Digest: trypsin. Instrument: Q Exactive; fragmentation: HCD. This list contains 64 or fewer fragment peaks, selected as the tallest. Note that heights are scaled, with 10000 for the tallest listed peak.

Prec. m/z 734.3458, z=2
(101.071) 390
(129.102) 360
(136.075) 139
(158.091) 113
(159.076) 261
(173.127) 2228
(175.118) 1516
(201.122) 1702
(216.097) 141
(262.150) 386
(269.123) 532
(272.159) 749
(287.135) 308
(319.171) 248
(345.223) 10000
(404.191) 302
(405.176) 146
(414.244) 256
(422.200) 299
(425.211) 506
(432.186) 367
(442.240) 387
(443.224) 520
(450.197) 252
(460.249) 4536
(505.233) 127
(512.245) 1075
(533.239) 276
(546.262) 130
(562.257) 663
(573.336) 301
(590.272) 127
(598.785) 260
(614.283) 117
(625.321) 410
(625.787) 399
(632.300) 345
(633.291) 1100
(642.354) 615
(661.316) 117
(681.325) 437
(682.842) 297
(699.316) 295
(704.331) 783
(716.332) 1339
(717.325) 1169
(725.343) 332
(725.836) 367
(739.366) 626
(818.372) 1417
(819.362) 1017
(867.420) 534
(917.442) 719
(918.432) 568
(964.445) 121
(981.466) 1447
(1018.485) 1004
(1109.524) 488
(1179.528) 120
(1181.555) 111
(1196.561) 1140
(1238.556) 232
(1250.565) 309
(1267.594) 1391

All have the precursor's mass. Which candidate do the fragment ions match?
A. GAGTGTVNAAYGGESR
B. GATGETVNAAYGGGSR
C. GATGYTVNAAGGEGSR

Choice C, GATGYTVNAAGGEGSR.

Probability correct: 99%
Ions assigned: 175.118 [y1] | 262.150 [y2] | 319.171 [y3] | 505.233 [y5] | 562.257 [y6] | 633.291 [y7] | 704.331 [y8] | 818.372 [y9] | 917.442 [y10] | 1018.485 [y11] | 1181.555 [y12] | 287.135 [b4] | 450.197 [b5] | 158.091 [y1-NH3] | 661.316 [y14-H2O++] | 269.123 [b4-H2O] | 432.186 [b5-H2O] | 533.239 [b6-H2O] | 632.300 [b7-H2O] | 101.071 [a2] | 422.200 [a5] | 725.343 [precursor-H2O++] | 725.836 [precursor-NH3++] | 136.075 [immonium Y]